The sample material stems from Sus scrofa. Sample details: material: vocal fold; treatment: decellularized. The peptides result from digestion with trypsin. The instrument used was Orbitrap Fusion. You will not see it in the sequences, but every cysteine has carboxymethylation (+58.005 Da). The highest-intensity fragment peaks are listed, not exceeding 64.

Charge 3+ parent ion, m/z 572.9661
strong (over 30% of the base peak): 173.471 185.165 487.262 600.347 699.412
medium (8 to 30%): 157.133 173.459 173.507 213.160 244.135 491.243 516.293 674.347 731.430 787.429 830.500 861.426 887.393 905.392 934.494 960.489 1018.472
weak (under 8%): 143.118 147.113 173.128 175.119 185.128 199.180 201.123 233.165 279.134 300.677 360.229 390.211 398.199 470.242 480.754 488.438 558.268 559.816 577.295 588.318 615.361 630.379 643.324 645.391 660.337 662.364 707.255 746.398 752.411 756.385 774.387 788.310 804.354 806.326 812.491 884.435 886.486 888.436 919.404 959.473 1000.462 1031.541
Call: LVVDDTCTLVIPQSR
Match confidence: 99%
Modified residues: only the fixed ones; Elemental formula: C73H125N19O26S; Theoretical neutral mass: 1715.8764 Da; Mass error: +0.0 ppm; Bonds covered: 10 of 14; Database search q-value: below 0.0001; Stretches of unproven order: L1-V2, V3-D5, Q13-S14
Peak assignments:
y1	175.119
y3	390.211
y4	487.262
y4++	244.135
y5	600.347
y5++	300.677
y6	699.412
y7	812.491
y10++	588.318
b2	213.160
b6	643.324
b7	804.354
b8	905.392
b9	1018.472
y4-NH3	470.242
b8-H2O	887.393
b9-H2O	1000.462
a2	185.165
Probably co-isolated: LVFLGLDNAGK, charge 2, m/z 573.83; its peaks: y1 147.113, b3 360.229, y7 674.347, y8 787.429, y9 934.494